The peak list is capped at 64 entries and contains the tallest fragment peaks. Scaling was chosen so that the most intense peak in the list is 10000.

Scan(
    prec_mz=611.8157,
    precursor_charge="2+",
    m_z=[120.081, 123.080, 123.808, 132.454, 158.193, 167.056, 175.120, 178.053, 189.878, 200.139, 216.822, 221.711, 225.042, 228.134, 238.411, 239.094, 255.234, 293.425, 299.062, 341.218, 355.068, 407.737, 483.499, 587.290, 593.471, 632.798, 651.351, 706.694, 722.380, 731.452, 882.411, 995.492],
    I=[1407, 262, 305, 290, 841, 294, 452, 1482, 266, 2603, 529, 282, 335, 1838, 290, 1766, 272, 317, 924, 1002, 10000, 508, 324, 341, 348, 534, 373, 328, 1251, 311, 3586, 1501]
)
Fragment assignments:
| m/z | ion |
|---|---|
| 175.120 | y1+ +R |
| 651.351 | y5+ |
| 722.380 | y6+ +A |
| 882.411 | y7+ +C(+57.02) |
| 995.492 | y8+ +I |
| 228.134 | b2+ +NL |
| 341.218 | b3+ +I |
| 200.139 | a2+ |
| 120.081 | imm(F) |
Best hit: NLIC(+57.02)AFLTDR (very strong)
PTMs: carbamidomethylation on C4
Formula: C53H87N15O16S
Theoretical neutral mass: 1221.6176 Da
Precursor error: -0.6 ppm

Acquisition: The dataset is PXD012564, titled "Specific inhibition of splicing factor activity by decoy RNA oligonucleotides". The sample comes from Homo sapiens. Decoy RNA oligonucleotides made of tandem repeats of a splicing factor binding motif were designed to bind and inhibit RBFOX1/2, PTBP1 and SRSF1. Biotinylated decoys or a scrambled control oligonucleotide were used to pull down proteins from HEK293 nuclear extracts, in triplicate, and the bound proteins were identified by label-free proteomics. Recorded for this sample: strain: HEK293; material: nuclear extract; extract: biotinylated RNA oligonucleotide pull-down. Digest: trypsin. For these measurements the instrument was Q Exactive. The peak lists were processed by MaxQuant, which moves fragments of known charge to their 1+ m/z.